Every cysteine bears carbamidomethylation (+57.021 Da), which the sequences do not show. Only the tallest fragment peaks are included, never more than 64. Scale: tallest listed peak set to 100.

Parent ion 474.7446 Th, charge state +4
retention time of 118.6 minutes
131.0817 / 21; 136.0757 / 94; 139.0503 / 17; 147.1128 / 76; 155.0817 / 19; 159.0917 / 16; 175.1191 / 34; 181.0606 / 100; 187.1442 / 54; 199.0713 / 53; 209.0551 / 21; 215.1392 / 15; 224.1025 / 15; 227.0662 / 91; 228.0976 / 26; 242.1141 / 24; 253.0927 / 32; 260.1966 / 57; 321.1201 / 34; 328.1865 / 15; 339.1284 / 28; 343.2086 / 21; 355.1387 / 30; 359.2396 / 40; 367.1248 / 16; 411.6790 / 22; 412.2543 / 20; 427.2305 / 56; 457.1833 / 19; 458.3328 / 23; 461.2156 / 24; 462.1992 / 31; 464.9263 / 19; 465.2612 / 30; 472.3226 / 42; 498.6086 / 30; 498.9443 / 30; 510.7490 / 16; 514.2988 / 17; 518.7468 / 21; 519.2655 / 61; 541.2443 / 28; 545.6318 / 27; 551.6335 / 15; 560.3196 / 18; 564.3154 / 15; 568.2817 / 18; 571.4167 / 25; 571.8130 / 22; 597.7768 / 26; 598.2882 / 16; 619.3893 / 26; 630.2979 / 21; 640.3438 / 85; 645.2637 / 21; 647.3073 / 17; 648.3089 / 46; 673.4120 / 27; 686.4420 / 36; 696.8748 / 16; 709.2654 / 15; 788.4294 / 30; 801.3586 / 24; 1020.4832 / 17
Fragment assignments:
y1 +K 147.11
y2 +L 260.20
y4 +VV 458.33
y5 +L 571.42
y6 +D 686.44
y7++ +H 412.25
y9++ +GF 514.30
y10++ +D 571.81
y11++ +H 640.34
y11+++ 427.23
y12+++ +L 464.93
y13+++ +T 498.61
b2-H2O 227.07
DLV internal 328.19
HDGF internal 457.18
y12+++ isotope 465.26
y13+++ isotope 498.94
Proposed peptides:
  EDGTTLHDGFHDLVVLK, 99%
Modifications: none | Monoisotopic mass: 1894.9425 Da | Mass error: +3.6 ppm | Bonds covered: 11 of 16 | Organism: Homo sapiens | Neutral mass: 1894.949 Da

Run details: Material from Homo sapiens was analysed. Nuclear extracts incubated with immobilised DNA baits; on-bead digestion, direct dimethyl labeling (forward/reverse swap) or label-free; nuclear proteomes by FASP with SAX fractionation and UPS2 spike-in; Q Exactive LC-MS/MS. The sample: material: peripheral blood mononuclear cell nuclear extract; treatment: none (nuclear proteome); extract: nuclear extract, FASP digest; method: label-free, SAX fractionation; fraction: SAX pH 4. The proteins were cleaved with trypsin. MS/MS fragmentation: HCD.